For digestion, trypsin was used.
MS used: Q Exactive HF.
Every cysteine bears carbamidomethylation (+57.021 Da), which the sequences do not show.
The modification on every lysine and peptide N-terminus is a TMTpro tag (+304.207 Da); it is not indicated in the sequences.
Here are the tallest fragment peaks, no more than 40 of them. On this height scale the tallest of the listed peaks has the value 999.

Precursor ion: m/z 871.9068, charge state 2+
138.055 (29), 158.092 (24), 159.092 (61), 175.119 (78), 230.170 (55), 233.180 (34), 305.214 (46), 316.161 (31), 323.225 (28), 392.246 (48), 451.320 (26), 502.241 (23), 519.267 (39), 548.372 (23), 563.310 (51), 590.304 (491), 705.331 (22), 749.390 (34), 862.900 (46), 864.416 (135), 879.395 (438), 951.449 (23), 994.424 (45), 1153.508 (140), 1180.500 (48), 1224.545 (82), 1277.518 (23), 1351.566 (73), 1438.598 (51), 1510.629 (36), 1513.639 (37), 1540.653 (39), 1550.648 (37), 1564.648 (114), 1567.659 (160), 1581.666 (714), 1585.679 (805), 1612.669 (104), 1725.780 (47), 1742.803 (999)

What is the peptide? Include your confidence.
SGNWDSSDAWGTR
How sure: almost certain, 99%

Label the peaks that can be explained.
y1-NH3 at 158.09 | immonium W at 159.09 | y1 at 175.12 | cleaved tag at 305.21 | y3-NH3 at 316.16 | b1 at 392.25 | y4-NH3 at 502.24 | y4 at 519.27 | b3 at 563.31 | y5 at 590.30 | y6 at 705.33 | b4 at 749.39 | parent-H2O(2+) at 862.90 | b5 at 864.42 | y8 at 879.40 | b6 at 951.45 | y9 at 994.42 | b8 at 1153.51 | y10 at 1180.50 | b9 at 1224.55 | y11-NH3 at 1277.52 | y12 at 1351.57 | parent at 1742.80

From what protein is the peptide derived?
Sorting nexin 9 (Snx9, A0A8I6A3C7), residues 180 to 192.